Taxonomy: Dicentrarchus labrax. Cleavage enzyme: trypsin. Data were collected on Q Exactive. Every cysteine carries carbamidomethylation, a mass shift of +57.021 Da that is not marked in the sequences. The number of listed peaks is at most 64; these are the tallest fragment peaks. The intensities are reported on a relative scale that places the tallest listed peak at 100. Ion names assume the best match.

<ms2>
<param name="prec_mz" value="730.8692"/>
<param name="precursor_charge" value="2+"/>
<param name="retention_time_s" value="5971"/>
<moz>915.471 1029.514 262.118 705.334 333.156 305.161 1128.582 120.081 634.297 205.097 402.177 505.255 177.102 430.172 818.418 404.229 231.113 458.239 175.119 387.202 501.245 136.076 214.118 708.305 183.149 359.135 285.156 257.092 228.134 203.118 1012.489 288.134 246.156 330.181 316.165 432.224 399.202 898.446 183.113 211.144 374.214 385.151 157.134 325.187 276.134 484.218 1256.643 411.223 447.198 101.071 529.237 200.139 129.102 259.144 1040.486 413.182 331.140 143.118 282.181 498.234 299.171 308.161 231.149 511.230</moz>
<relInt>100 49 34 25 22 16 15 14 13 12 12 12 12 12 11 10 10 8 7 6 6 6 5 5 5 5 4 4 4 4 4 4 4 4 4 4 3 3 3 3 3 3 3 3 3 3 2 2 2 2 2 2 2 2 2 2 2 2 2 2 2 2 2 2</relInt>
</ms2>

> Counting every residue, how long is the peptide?
Residues: 14.

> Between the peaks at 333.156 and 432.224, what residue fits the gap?
Difference 99.068, in line with valine (V) (residue mass 99.068).

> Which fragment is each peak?
175.119,y1 +R
246.156,y2 +A
374.214,y3 +Q
505.255,y4 +M
634.297,y5 +E
705.334,y6 +A
818.418,y7 +L
915.471,y8 +P
458.239,y8²⁺
1029.514,y9 +N
1128.582,y10 +V
1256.643,y12 +GA
205.097,b2 +GF
262.118,b3 +G
333.156,b4 +A
432.224,b5 +V
898.446,y8-NH3
1012.489,y9-NH3
529.237,b6-NH3
177.102,a2
305.161,a4
404.229,a5
183.149,internal-PL-CO
211.144,internal-PL
214.118,internal-VN
228.134,internal-GAV
276.134,internal-FGA
282.181,internal-PLA
285.156,internal-AVN
325.187,internal-NPL
411.223,internal-PLAE
101.071,Imm-Q
120.081,Imm-F

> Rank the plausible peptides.
- GFGAVNPLAEMQAR	0.99

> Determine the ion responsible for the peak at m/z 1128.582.
Ion y10 is the peak at m/z 1128.582: the last 10 residues (VNPLAEMQAR), charge 1+.